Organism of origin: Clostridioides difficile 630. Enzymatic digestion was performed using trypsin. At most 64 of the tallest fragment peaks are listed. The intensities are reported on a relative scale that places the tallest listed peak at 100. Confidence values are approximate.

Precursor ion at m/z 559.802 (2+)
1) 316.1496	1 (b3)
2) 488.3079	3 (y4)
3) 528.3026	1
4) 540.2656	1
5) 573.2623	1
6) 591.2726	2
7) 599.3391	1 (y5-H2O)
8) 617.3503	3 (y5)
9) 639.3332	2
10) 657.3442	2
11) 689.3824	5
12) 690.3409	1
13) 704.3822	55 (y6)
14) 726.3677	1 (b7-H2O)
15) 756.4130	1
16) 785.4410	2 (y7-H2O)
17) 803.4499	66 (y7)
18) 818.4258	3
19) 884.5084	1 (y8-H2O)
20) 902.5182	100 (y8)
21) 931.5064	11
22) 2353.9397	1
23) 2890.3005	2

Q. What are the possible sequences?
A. SEVVSEIVEK
Posterior probability: 99%

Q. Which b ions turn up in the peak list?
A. b3.

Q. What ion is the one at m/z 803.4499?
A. At m/z 803.4499 the ion is y7, which denotes the last 7 residues (VSEIVEK), charge 1+.

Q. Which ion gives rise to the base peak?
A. At m/z 902.5182 the ion is y8, which denotes the last 8 residues (VVSEIVEK), charge 1+.

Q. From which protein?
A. Large ribosomal subunit protein uL10 (rplJ, Q18CE8), residues 9 to 18.